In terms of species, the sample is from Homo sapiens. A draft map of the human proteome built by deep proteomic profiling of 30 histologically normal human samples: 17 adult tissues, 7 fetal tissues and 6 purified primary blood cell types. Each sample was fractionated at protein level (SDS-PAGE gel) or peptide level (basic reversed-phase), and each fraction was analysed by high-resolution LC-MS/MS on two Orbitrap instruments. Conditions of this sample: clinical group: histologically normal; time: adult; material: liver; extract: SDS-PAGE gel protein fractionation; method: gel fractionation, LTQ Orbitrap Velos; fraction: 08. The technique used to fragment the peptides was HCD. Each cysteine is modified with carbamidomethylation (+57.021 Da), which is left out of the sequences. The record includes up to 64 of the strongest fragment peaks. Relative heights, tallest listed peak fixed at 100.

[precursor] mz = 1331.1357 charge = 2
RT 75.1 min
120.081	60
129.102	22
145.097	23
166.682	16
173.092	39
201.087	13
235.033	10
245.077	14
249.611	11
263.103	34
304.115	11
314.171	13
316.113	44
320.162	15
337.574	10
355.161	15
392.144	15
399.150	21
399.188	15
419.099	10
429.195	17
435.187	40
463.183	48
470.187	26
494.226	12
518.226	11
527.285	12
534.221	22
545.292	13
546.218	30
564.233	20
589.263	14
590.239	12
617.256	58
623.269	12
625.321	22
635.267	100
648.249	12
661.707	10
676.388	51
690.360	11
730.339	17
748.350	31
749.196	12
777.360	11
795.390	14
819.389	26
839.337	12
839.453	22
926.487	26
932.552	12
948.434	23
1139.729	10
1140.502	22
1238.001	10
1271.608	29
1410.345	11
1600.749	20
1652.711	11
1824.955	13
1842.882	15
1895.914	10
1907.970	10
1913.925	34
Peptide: TAFDEAIAELDTLSEESYKDSTLI
Confidence: high, 99%
Modified residues: none
Mass error: -0.9 ppm
Share of listed intensity explained: 67%
From protein: 14-3-3 protein zeta/delta (YWHAZ, P63104)
Location: 194-217
Taxon: Homo sapiens
Neutral mass: 2660.257 Da
Order not fixed by the main ion series: T1-A2, D11-L13, S14-E16, K19-I24
Fragment assignments:
* 120.081 = Imm-F
* 145.097 = a2
* 173.092 = b2
* 201.087 = internal-EA
* 245.077 = internal-DE
* 263.103 = internal-FD
* 304.115 = internal-DST
* 314.171 = internal-EAI
* 316.113 = internal-DEA
* 320.162 = b3
* 392.144 = internal-FDE
* 429.195 = internal-DEAI
* 435.187 = b4
* 463.183 = internal-AFDE
* 494.226 = internal-SYKD
* 546.218 = b5-18
* 564.233 = b5
* 617.256 = b6-18
* 635.267 = b6
* 676.388 = y6
* 730.339 = b7-18
* 748.350 = b7
* 819.389 = b8
* 839.453 = y7
* 926.487 = y8
* 948.434 = b9
* 1271.608 = y11
* 1600.749 = y14
* 1842.882 = y16
* 1895.914 = y17-18
* 1913.925 = y17